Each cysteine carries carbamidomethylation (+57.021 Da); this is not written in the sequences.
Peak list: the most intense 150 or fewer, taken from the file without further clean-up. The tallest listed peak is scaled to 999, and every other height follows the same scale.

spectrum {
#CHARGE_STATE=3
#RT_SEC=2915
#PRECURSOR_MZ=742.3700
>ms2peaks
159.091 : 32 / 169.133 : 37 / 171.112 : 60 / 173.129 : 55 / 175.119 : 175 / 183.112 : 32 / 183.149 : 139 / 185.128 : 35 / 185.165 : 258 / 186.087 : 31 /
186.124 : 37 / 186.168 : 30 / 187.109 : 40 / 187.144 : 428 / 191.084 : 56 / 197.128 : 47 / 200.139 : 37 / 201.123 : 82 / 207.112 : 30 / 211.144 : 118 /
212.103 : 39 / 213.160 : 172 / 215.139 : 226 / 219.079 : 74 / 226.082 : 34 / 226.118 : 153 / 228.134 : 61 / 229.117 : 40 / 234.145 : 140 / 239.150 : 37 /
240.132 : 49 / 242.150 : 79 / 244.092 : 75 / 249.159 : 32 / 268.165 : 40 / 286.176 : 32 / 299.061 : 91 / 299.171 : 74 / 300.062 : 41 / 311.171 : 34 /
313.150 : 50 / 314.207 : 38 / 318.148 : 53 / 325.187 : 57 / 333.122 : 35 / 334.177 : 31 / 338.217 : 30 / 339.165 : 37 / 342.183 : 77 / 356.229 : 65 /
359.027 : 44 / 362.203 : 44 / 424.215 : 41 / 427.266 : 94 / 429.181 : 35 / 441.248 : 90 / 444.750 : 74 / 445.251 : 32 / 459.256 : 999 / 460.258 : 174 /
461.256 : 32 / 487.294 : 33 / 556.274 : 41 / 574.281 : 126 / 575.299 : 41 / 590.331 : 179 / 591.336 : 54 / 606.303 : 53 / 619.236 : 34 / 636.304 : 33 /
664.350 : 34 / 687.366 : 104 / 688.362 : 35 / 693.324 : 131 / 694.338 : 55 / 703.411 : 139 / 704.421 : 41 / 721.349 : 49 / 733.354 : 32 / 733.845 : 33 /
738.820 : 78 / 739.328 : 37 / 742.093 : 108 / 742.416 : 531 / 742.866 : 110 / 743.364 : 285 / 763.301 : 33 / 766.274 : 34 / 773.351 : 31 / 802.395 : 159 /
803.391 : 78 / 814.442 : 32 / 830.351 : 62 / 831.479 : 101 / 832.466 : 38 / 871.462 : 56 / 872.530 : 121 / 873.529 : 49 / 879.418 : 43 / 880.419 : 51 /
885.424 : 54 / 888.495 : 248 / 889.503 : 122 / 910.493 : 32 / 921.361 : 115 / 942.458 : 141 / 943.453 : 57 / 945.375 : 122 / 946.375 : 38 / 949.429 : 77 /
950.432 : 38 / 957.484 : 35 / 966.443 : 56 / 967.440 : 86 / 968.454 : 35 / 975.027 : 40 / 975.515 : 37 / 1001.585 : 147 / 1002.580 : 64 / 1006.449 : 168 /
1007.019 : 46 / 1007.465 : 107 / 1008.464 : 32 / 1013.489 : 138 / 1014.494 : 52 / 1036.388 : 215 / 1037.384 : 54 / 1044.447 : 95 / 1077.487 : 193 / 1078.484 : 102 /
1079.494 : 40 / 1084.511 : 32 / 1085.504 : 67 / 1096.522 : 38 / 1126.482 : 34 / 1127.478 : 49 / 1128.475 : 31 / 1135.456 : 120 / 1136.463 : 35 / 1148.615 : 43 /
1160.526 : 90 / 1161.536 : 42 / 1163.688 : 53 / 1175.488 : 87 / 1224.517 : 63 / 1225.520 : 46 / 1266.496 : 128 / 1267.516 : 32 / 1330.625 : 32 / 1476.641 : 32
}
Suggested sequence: KQVAYLQGLM(ox)AGM(ox)DLDPQSK - 99%
Formula: C95H157N25O32S2 | Calculated mass: 2224.0868 Da | Precursor error: +0.6 ppm | Measured neutral mass: 2224.088 Da
Peaks accounted for:
459.26 → y4
888.50 → b8
1077.49 → y10
590.33 → b5
460.26 → y4 isotope
1006.45 → y9
802.40 → y7
1001.59 → b9
942.46 → y9-CH4SO
234.15 → y2
703.41 → b6
1013.49 → y10-CH4SO
574.28 → y5
889.50 → b8 isotope
687.37 → y6
1078.48 → y10 isotope
831.48 → b7
427.27 → b4
1160.53 → y11-CH4SO
441.25 → y4-H2O
803.39 → y7 isotope
949.43 → y8
299.17 → internal QVA
444.75 → b8(2+)
356.23 → b3
1002.58 → b9 isotope
1224.52 → y11
943.45 → y9-CH4SO isotope
871.46 → b8-NH3
591.34 → b5 isotope
318.15 → internal GLM(ox)
1014.49 → y10-CH4SO isotope
313.15 → internal PQS
240.13 → b2-NH3
1225.52 → y11 isotope
362.20 → y3
1148.62 → b10
1161.54 → y11-CH4SO isotope
556.27 → y5-H2O
1079.49 → y10 2nd isotope
950.43 → y8 isotope
239.15 → b2-H2O
445.25 → b8(2+) isotope
814.44 → b7-NH3
1330.63 → y13-CH4SO
334.18 → internal VAY
338.22 → b3-H2O

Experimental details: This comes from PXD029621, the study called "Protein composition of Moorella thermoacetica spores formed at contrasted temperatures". Sample source (organism): Moorella thermoacetica ATCC 39073. Experimental condition: strain: ATCC 39073; material: spores; treatment: sporulation at 55 °C; medium: meat liver agar; extract: total spore protein extract. Proteolytic enzyme: trypsin. The instrument in this experiment was Exactive Plus; ions were fragmented by HCD.